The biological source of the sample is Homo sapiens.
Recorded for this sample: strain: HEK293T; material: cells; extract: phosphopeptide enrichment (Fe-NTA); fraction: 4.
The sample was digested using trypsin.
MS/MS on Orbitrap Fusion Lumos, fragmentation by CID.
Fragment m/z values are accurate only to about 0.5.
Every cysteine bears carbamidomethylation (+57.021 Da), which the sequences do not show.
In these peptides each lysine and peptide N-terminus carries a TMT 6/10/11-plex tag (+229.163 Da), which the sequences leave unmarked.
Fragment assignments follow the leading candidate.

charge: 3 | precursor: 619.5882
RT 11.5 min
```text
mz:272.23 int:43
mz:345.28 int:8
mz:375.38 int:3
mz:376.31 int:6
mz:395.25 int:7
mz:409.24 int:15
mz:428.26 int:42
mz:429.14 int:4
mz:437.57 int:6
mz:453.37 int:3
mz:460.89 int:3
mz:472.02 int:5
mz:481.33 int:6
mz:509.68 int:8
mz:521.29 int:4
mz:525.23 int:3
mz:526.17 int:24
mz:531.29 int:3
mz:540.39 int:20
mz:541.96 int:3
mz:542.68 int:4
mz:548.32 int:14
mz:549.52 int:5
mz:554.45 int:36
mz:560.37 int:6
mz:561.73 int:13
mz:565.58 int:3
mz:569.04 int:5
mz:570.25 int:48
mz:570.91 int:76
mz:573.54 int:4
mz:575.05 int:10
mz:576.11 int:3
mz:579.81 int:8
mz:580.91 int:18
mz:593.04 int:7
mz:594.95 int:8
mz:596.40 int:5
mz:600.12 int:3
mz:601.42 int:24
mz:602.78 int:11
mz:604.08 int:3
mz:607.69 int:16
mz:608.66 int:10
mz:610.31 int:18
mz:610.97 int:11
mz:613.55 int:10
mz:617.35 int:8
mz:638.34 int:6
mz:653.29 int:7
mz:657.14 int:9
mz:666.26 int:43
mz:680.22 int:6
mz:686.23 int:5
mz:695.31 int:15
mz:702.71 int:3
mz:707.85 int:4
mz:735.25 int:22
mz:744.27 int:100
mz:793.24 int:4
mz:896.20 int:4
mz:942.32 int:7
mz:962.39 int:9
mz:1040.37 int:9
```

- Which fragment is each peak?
  272.23 (y2), 345.28 (b1), 409.24 (b5^2), 428.26 (b2-H3PO4), 429.14 (b2-H3PO4 M+1), 460.89 (b8-H3PO4^2), 481.33 (b7^2), 509.68 (b8^2), 525.23 (b3-H3PO4), 526.17 (b2), 540.39 (y10-H3PO4^2), 602.78 (b9^2), 613.55 (precursor-H2O^3), 617.35 (y12-H3PO4^2), 638.34 (b10^2), 653.29 (y5), 666.26 (y12^2), 680.22 (b4), 707.85 (y13-H3PO4^2), 744.27 (b12-H3PO4^2), 896.20 (y7), 942.32 (y9-H3PO4), 1040.37 (y9)

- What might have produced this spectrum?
  DT(+79.97)PGHGSGWAET(+79.97)PR - 0.99

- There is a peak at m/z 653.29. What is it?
  The peak at m/z 653.29 comes from y5, that is, the last 5 residues (AETPR), charge 1+.

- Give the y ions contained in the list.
  y2, y5, y7, y9 and y12.

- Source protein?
  Splicing factor 3B subunit 1 (SF3B1, O75533), residues 302 to 315.

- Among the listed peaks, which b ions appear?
  b1, b2, b4, b5, b7, b8, b9 and b10.